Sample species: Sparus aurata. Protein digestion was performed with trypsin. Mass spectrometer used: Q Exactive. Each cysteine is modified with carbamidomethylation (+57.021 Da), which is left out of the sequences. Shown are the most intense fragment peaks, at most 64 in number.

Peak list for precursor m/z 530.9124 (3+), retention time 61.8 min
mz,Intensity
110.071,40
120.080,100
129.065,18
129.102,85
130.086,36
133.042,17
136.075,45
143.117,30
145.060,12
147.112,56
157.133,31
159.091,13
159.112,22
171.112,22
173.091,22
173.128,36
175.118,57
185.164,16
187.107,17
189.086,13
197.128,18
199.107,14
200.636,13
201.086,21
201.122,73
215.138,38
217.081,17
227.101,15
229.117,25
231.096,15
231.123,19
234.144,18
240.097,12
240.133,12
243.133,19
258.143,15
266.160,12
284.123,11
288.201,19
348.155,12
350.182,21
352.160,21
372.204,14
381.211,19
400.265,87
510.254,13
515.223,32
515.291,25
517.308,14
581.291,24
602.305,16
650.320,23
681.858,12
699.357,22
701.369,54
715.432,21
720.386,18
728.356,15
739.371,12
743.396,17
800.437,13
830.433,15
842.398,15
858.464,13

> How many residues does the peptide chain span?
13 residues.

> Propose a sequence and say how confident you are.
SGLEEDCVWDPKR
Confidence: very high

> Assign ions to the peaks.
400.265 y3; 175.118 y1; 701.369 y5; 515.291 y4; 133.042 Imm-C(cam); 258.143 b3; 800.437 y6; 200.636 y3(2+); 159.091 Imm-W; 240.133 b3-18; 145.060 b2

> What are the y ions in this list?
y1, y3, y4, y5 and y6.

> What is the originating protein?
Uncharacterized LOC115575854 (LOC115575854, A0A671XHW8), residues 159 to 171; number of other genes with the same peptide: 1.